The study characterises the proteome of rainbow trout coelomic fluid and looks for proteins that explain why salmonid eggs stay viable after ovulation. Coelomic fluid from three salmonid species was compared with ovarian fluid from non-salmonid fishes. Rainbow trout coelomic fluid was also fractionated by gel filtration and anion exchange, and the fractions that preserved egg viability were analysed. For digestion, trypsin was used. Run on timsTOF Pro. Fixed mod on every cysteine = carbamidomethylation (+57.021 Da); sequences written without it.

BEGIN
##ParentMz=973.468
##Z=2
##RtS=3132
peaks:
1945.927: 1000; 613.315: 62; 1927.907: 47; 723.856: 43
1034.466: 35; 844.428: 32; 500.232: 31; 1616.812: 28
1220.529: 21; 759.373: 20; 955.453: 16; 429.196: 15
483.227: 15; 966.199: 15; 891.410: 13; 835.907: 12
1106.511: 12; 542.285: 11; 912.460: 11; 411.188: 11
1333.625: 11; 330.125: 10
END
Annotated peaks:
ion	m/z
y9	1034.47
y11	1220.53
y12	1333.63
y13(2+)	723.86
y14(2+)	759.37
y15	1616.81
y16(2+)	844.43
b3	330.13
b4	429.20
b5	500.23
b6	613.32
b9	912.46
y16-NH3(2+)	835.91
b4-H2O	411.19
b17-H2O(2+)	891.41
prec	1945.93
Leading candidate: EEAVAILDAPSHCGYSVK
ID confidence: 0.90
Mods: only the fixed ones
Elemental formula: C84H132N22O29S
Intensity explained: 92%
Neutral mass: 1944.921 Da
Order not shown by the fragments: D8-A9, P10-K18